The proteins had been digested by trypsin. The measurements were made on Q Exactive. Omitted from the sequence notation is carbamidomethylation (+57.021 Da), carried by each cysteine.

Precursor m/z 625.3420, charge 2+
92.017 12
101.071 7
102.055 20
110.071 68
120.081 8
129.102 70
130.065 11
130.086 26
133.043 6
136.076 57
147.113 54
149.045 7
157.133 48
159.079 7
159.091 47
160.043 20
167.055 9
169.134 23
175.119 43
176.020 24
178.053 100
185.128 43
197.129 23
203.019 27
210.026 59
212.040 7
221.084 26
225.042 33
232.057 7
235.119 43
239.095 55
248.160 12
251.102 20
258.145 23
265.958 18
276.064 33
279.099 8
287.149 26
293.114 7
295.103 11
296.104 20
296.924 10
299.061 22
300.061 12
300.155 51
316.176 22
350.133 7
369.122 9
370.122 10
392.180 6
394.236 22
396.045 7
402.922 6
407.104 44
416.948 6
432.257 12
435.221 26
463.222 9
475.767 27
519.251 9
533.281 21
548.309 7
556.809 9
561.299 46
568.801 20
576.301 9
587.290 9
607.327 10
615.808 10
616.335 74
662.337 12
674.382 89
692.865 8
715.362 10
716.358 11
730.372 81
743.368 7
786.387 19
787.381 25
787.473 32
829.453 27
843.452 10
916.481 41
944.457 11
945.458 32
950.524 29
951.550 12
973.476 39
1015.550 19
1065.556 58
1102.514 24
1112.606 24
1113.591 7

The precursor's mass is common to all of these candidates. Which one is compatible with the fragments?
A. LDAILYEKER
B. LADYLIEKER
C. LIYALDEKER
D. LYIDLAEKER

It is B, LADYLIEKER. Matched b and y ions stand at 7 for A, 15 for B, 4 for C and 4 for D.

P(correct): 99%
Peak identities: 175.12 (y1), 432.26 (y3), 561.30 (y4), 674.38 (y5), 787.47 (y6), 394.24 (y6++), 950.52 (y7), 475.77 (y7++), 1065.56 (y8), 533.28 (y8++), 568.80 (y9++), 185.13 (b2), 300.16 (b3), 463.22 (b4), 576.30 (b5), 157.13 (a2), 435.22 (a4), 548.31 (a5), 616.34 (parent-H2O++), 350.13 (internal ADY), 392.18 (internal DYL), 102.06 (E immonium), 136.08 (Y immonium)